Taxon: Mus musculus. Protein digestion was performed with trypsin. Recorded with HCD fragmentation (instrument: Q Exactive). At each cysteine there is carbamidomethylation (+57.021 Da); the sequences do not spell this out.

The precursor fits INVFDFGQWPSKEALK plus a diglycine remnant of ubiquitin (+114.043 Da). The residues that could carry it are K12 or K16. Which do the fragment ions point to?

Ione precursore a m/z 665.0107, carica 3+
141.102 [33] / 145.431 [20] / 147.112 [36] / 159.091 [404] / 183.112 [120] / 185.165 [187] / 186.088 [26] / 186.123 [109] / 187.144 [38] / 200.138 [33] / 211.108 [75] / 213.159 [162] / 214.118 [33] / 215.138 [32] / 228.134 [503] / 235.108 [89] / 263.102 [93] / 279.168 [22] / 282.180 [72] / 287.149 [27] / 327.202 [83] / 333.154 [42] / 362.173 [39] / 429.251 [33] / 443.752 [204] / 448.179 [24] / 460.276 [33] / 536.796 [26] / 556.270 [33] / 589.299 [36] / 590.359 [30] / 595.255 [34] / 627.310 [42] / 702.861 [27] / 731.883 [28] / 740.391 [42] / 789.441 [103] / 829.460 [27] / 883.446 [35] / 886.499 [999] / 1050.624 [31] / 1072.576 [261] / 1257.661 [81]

y1 at 147.112 and y4 at 460.276 will fit K12 but will not fit K16. INVFDFGQWPSK(gg)EALK, modified at K12.

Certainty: 0.98
Explained peaks: y1 = 147.11, y4 = 460.28, y6 = 789.44, y7 = 886.50, y7++ = 443.75, y8 = 1072.58, y8++ = 536.80, y10 = 1257.66, y11++ = 702.86, y14++ = 883.45, b2 = 228.13, b3 = 327.20, b5 = 589.30, b2-NH3 = 211.11, a2 = 200.14, internal GQ = 186.09, internal NV-CO = 186.12, internal NV = 214.12, internal FD-CO = 235.11, internal FD = 263.10, internal FGQ = 333.15, internal VFD = 362.17, internal DFGQ = 448.18, internal PSK(gg)E = 556.27, internal PSK(gg)EA = 627.31, internal PSK(gg)EAL = 740.39, Imm-W = 159.09